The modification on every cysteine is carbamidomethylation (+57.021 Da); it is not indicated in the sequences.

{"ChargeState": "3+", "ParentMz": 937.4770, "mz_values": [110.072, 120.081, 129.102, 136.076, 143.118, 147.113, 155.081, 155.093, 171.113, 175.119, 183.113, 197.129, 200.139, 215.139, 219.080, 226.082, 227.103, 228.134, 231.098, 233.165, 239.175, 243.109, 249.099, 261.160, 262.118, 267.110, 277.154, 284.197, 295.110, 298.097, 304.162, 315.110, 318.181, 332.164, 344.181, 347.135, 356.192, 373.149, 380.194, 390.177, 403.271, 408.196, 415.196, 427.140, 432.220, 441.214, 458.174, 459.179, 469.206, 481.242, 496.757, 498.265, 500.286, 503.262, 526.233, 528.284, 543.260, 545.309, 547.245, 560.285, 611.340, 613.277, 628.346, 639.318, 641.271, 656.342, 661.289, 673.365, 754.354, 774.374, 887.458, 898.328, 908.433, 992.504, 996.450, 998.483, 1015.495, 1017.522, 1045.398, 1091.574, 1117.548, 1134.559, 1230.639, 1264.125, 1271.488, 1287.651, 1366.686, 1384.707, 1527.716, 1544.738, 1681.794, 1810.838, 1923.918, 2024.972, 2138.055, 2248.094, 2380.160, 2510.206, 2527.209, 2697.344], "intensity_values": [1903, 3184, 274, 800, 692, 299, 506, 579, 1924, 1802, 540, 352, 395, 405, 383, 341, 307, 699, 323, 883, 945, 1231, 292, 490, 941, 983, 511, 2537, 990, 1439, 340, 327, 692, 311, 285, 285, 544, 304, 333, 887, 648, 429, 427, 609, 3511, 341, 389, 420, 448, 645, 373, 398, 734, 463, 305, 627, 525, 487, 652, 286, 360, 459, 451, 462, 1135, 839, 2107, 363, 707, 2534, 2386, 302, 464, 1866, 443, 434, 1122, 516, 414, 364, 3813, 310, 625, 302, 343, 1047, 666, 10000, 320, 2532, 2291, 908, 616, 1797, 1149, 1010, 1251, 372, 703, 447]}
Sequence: IGLFNQITLEHCPGLTELLNDQER
Assignment confidence: high, 99%
Chemical formula: C122H196N34O40S
Theoretical neutral mass: 2809.4069 Da
Precursor error: +0.8 ppm
Cleavages seen: 22 of 23
Interpreted peaks:
immonium H: 110.072
immonium F: 120.081
a(2): 143.118
int PG: 155.081
b(2): 171.113
y(1): 175.119
int IT-H2O: 197.129
int LN-CO: 200.139
int IT: 215.139
int LN: 228.134
int TE: 231.098
int LF-CO: 233.165
int NQ: 243.109
int EH-H2O: 249.099
int LF: 261.160
int FN: 262.118
int EH: 267.110
b(3): 284.197
int HC: 298.097
y(2): 304.162
int CPG: 315.110
int GLF: 318.181
int TLE: 344.181
int NQI: 356.192
int LEH: 380.194
int FNQ: 390.177
y(3)-NH3: 415.196
int EHC: 427.140
y(3): 432.220
int TLEH: 481.242
int LFNQ: 503.262
b(5)-NH3: 528.284
b(5): 545.309
y(4): 547.245
int PGLTEL: 611.340
b(6)-NH3: 656.342
y(5): 661.289
b(6): 673.365
y(6): 774.374
y(7): 887.458
y(8)-H2O: 998.483
y(9): 1117.548
y(10): 1230.639
y(21)(2+): 1264.125
y(11): 1287.651
y(12)-H2O: 1366.686
y(12): 1384.707
y(13)-NH3: 1527.716
y(13): 1544.738
y(14): 1681.794
y(15): 1810.838
y(16): 1923.918
y(17): 2024.972
y(18): 2138.055
y(19)-H2O: 2248.094
y(20): 2380.160
y(21)-NH3: 2510.206
y(21): 2527.209
y(23): 2697.344

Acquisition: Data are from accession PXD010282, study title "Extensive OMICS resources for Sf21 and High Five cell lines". Species listed for the study: Spodoptera frugiperda and Trichoplusia ni. Recorded for this sample: strain: Sf21; material: cells; extract: tryptic peptides, high pH reversed-phase prefractionated; method: MaxQuant Andromeda peak list, HCD FTMS. Digestion enzyme: trypsin. Multiply charged fragments may be listed at their singly charged m/z, since the data were charge-deconvoluted.